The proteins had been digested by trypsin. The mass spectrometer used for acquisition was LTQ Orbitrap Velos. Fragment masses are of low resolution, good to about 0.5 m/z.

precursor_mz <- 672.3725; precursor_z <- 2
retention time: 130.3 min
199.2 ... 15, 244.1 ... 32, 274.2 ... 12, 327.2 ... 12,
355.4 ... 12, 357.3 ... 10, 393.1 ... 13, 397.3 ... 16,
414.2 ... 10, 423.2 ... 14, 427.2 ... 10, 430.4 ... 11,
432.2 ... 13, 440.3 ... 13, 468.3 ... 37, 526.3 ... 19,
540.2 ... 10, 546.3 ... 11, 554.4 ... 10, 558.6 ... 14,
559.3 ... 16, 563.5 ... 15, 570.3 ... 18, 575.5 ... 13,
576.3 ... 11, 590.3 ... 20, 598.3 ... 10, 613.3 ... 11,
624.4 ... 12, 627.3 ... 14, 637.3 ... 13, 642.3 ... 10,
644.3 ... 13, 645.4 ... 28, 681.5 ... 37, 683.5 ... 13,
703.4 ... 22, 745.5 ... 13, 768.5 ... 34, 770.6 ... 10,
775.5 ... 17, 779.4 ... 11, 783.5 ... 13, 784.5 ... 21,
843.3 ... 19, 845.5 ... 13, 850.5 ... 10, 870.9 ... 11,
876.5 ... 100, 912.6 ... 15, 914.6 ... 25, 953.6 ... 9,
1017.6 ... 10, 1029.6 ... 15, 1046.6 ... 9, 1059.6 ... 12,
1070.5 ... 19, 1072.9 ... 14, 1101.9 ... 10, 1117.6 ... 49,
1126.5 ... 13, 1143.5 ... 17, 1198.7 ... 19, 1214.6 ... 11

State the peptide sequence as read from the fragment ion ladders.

The precursor has m/z 672.3725 and charge 2+, which gives a neutral mass of 1342.730 Da.

y ions in order from the C-terminus, measured from water plus a proton (19.018):
y2 244.1: +225.1 = a gap, perhaps K/Q + P
y? 644.3: +400.2 = an unassigned stretch
y? 775.5: +131.2 = M
y? 876.5: +101.0 = T
y? 1046.6: +170.1 = a gap, perhaps A + V, or G + L/I
y? 1117.6: +71.0 = A
MH+ - last y ion: 226.1 = a gap, perhaps E + P, or L/I + L/I

b series, read from the N-terminus, starting from a proton (1.007):
b? 355.4: +354.4 = an unassigned stretch
b? 468.3: +112.9 = L/I
b? 914.6: +446.3 = an unassigned stretch
b? 1029.6: +115.0 = D
Going from the last b ion to the whole peptide (MH+ minus water): 296.1 = an unassigned stretch

Given the precursor mass, the b ion at 355.4 and the y ion at 1046.6 break bonds that are 57.3 apart: G
Given the precursor mass, the b ion at 914.6 and the y ion at 644.3 break bonds that are 214.2 apart: a gap, perhaps D + V, or L/I + T
Given the precursor mass, the b ion at 1029.6 and the y ion at 244.1 break bonds that are 71.0 apart: A

What the steps support is (226.1 Da)AGLTM(214.2 Da)DA(225.1 Da); they leave the rest open. Each L may be isoleucine.

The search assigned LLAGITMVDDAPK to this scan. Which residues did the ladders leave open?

LL accounts for the 226.1 gap (calc. 226.168).
VD accounts for the 214.2 gap (calc. 214.095).
PK accounts for the 225.1 gap (calc. 225.148).
The peptide's calculated mass is 1342.717 Da.

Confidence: high
Labelled peaks: a2 (199.2), y2 (244.1), a4 (327.2), b4 (355.4), a5 (440.3), b5 (468.3), y11++ (559.3), y6-NH3 (627.3), y6 (644.3), y7 (775.5), y8 (876.5), b9 (914.6), b10 (1029.6), y10 (1046.6), y11 (1117.6)